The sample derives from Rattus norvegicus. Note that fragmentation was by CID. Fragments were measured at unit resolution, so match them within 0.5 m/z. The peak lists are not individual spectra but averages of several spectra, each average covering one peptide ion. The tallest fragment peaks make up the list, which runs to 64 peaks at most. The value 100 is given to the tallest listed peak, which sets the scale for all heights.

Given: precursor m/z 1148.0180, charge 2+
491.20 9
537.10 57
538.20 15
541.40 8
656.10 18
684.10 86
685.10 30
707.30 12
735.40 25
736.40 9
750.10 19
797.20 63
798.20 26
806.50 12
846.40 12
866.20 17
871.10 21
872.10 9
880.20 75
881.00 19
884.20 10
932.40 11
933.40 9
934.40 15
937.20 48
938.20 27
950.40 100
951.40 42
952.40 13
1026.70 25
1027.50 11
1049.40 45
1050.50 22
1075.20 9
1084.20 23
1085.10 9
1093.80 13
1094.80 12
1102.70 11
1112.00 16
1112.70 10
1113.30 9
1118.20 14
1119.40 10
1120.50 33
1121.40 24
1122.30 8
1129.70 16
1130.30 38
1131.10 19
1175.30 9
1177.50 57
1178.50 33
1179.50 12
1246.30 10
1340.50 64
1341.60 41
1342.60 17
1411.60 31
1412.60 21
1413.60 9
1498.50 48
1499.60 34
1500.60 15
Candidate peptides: {"Q[-17.0265]YFDFLSAYGAVSQGHC[+57.0215]HPK": 0.99}
Mods: cyclisation to pyroglutamate on Q1 and carbamidomethylation on C17
Explained intensity: 72%
Bond coverage: 11 of 19
Protein match: Ornithine aminotransferase, mitochondrial (Oat, P04182)
Location: 77-96
Order taken from the database: Q1-D4, S13-Q14, G15-H16, C17-K20
Fragment annotation: [(537.10, "b4"), (538.20, "b4 M+1"), (541.40, "y4"), (656.10, "a5"), (684.10, "b5"), (685.10, "b5 M+1"), (735.40, "y6"), (736.40, "y6 M+1"), (750.10, "y14²⁺"), (797.20, "b6"), (798.20, "b6 M+1"), (806.50, "y15²⁺"), (866.20, "b7-H2O"), (880.20, "y16²⁺"), (884.20, "b7"), (932.40, "y8-H2O"), (937.20, "y17²⁺ or b8-H2O"), (950.40, "y8"), (951.40, "y8 M+1"), (1049.40, "y9"), (1050.50, "y9 M+1"), (1118.20, "b9"), (1120.50, "y10"), (1121.40, "y10 M+1"), (1175.30, "b10"), (1177.50, "y11"), (1178.50, "y11 M+1"), (1246.30, "b11"), (1340.50, "y12"), (1341.60, "y12 M+1"), (1411.60, "y13"), (1412.60, "y13 M+1"), (1498.50, "y14"), (1499.60, "y14 M+1")]